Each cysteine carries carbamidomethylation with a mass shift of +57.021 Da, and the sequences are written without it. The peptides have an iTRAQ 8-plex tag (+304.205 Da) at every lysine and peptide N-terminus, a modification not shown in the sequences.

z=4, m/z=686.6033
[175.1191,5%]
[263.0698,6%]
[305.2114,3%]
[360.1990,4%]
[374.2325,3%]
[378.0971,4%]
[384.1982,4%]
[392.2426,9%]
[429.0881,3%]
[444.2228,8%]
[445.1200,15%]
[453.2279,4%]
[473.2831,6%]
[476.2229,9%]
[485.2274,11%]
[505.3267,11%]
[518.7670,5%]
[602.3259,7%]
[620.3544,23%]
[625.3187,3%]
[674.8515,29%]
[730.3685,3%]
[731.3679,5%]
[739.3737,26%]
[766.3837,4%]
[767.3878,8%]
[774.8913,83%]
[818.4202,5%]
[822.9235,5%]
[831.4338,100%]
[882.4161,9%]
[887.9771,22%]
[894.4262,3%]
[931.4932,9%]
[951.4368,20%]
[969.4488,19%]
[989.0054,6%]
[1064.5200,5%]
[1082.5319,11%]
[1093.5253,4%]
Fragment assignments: 175.1191 (y1), 360.1990 (y3), 473.2831 (y4), 602.3259 (y5), 731.3679 (y6), 894.4262 (y7), 1093.5253 (y9), 625.3187 (y10²⁺), 674.8515 (y11²⁺), 739.3737 (y12²⁺), 774.8913 (y13²⁺), 831.4338 (y14²⁺), 887.9771 (y15²⁺), 931.4932 (y16²⁺), 989.0054 (y17²⁺), 392.2426 (b1), 505.3267 (b2), 620.3544 (b3), 767.3878 (b4), 882.4161 (b5), 969.4488 (b6), 1082.5319 (b7), 730.3685 (y12-H2O²⁺), 766.3837 (y13-NH3²⁺), 822.9235 (y14-NH3²⁺), 818.4202 (b5-CH4SO), 951.4368 (b6-H2O), 1064.5200 (b7-H2O), 263.0698 (internal DM(+15.99)), 378.0971 (internal DM(+15.99)D), 305.2114 (cleaved tag)
Rank 1: SLDM(+15.99)DSIIAEVRAQYEEIANR [near certain, 99%]
Modified residues: oxidation on M4
Formula: C109[13C]7H191N32[15N]O41S
Calculated monoisotopic mass: 2742.3801 Da
Error: +1.4 ppm
Matched intensity: 88%
Bonds covered: 18 of 20
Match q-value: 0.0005
Observed mass: 2742.384 Da
Residues the ladder does not order: A13-Q14, A19-N20

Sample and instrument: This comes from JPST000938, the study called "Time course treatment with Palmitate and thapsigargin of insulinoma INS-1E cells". Sampled organism(s): Rattus rattus. The sample: material: INS-1E insulinoma cells; strain: INS-1E. Protein cleavage by trypsin. How were the spectra acquired? On LTQ Orbitrap Velos, using HCD.